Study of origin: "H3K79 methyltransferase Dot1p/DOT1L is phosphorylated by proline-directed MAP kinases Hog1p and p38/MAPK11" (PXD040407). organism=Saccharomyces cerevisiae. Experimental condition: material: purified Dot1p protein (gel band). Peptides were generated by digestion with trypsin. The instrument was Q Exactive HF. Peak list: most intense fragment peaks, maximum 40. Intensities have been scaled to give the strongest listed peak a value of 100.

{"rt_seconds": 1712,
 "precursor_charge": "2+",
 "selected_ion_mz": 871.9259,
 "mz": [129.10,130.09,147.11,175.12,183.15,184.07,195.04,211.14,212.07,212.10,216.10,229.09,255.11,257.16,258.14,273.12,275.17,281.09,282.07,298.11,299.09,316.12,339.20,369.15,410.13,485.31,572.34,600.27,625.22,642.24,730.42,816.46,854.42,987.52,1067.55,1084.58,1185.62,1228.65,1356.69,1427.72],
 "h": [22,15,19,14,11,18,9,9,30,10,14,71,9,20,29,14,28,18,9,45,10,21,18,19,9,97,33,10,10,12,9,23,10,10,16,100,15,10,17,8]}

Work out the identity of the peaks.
{"y1": 147.11, "y2": 275.17, "y4": 485.31, "y5": 572.34, "y7": 816.46, "y9": 987.52, "y10": 1084.58, "y11": 1185.62, "y13": 1356.69, "y14": 1427.72, "b2": 229.09, "b3": 316.12, "y1-18": 129.10, "y1-17": 130.09, "y2-18": 257.16, "y2-17": 258.14, "y10-17": 1067.55, "b2-17": 212.07, "b3-18": 298.11, "b4-18": 369.15, "b7-17": 642.24, "int. PI-28": 183.15, "int. PI": 211.14, "int. PN": 212.10, "int. NT": 216.10, "int. NSA-18": 255.11, "int. NSA": 273.12, "int. PIQ": 339.20}

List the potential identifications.
NNSAGNTPNGPFSPIQK [very high]

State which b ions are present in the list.
b2 and b3.